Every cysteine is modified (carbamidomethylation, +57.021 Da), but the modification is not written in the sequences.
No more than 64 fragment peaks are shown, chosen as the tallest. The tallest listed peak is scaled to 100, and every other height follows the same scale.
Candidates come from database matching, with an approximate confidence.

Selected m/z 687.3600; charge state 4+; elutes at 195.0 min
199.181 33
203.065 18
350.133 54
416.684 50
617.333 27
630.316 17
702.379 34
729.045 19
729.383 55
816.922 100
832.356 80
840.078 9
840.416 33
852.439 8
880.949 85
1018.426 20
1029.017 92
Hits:
1. SDFVIKPAQGAGGDGILVIADRFEDR, 90%
Mods: none; Calculated mass: 2745.4086 Da; Bond coverage: 10 of 25; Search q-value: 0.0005; Protein match: ATP-grasp domain-containing protein (PP_2330, Q88KG0); Location: 80-105; Species: Pseudomonas putida; Observed mass: 2745.411 Da; Order taken from the database: S1-D2, V4-I5, P7-A8, G12-D14, G15-I16, L17-R26
Explained peaks:
199.181 33 n/a
203.065 18 b2
350.133 54 b3
416.684 50 n/a
617.333 27 y10²⁺
630.316 17 y18³⁺
702.379 34 y12²⁺
729.045 19 y21³⁺
729.383 55 n/a
816.922 100 y15²⁺
832.356 80 n/a
840.078 9 n/a
840.416 33 n/a
852.439 8 y16²⁺
880.949 85 y17²⁺
1018.426 20 n/a
1029.017 92 y20²⁺

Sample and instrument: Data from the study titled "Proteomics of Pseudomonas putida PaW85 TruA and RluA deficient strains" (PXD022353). This sample is of Pseudomonas putida KT2440 origin. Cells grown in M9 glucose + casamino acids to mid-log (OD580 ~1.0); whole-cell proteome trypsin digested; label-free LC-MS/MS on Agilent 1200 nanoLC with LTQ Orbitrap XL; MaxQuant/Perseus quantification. Experimental condition: strain: PaW85 (KT2440 isogenic); material: whole cells; genotype: wild type; medium: M9 glucose + casamino acids; time: mid-log phase. Protein cleavage by trypsin. The spectra were recorded on LTQ Orbitrap XL.